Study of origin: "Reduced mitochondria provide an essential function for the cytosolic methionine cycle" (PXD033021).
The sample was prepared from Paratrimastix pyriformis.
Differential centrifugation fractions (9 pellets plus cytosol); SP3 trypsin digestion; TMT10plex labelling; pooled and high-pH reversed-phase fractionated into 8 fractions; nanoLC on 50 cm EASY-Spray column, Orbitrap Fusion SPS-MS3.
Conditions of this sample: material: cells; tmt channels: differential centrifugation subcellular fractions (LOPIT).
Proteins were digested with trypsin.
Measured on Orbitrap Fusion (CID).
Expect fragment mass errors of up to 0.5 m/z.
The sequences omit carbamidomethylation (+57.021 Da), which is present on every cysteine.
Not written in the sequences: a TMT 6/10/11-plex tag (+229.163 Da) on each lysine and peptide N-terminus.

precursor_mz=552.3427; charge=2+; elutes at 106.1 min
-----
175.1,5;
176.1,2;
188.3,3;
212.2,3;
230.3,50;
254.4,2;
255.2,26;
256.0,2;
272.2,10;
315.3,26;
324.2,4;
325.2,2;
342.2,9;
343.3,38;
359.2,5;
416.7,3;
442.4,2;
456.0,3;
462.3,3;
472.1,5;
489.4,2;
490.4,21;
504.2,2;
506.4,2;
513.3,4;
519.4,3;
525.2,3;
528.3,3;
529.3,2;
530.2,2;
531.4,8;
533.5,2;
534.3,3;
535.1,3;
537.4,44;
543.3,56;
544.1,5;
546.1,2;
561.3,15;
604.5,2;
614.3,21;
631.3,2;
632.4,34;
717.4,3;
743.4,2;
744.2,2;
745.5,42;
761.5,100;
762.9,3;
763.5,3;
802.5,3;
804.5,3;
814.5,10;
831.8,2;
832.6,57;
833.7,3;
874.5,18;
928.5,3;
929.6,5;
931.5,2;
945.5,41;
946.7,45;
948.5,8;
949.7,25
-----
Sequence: IFAALSPR (prob. 0.99)
Modifications: only the fixed ones; Formula: C49[13C]4H87N12[15N]O12; Calculated mass: 1102.6702 Da; Precursor error: +0.6 ppm; Matched intensity: 53%; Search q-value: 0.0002; From protein: Phosphatidate cytidylyltransferase (PAPYR_3751, A0ABQ8UPR3); Taxon: Paratrimastix pyriformis; Measured neutral mass: 1102.671 Da; Order not shown by the fragments: none
Matched peaks:
-----
175.1,5 "y1";
176.1,2 "unassigned";
188.3,3 "unassigned";
212.2,3 "unassigned";
230.3,50 "unassigned";
254.4,2 "unassigned";
255.2,26 "y2-NH3";
256.0,2 "unassigned";
272.2,10 "y2";
315.3,26 "a1";
324.2,4 "unassigned";
325.2,2 "unassigned";
342.2,9 "y3-NH3";
343.3,38 "b1";
359.2,5 "y3";
416.7,3 "unassigned";
442.4,2 "unassigned";
456.0,3 "unassigned";
462.3,3 "a2";
472.1,5 "unassigned";
489.4,2 "unassigned";
490.4,21 "b2";
504.2,2 "unassigned";
506.4,2 "unassigned";
513.3,4 "unassigned";
519.4,3 "unassigned";
525.2,3 "y5-H2O";
528.3,3 "unassigned";
529.3,2 "unassigned";
530.2,2 "unassigned";
531.4,8 "unassigned";
533.5,2 "unassigned";
534.3,3 "unassigned";
535.1,3 "unassigned";
537.4,44 "unassigned";
543.3,56 "unassigned";
544.1,5 "unassigned";
546.1,2 "unassigned";
561.3,15 "b3";
604.5,2 "unassigned";
614.3,21 "y6";
631.3,2 "unassigned";
632.4,34 "b4";
717.4,3 "unassigned";
743.4,2 "unassigned";
744.2,2 "unassigned";
745.5,42 "b5";
761.5,100 "y7";
762.9,3 "unassigned";
763.5,3 "unassigned";
802.5,3 "unassigned";
804.5,3 "a6";
814.5,10 "b6-H2O";
831.8,2 "unassigned";
832.6,57 "b6";
833.7,3 "b6 iso1";
874.5,18 "unassigned";
928.5,3 "unassigned";
929.6,5 "b7";
931.5,2 "unassigned";
945.5,41 "unassigned";
946.7,45 "unassigned";
948.5,8 "unassigned";
949.7,25 "unassigned"
-----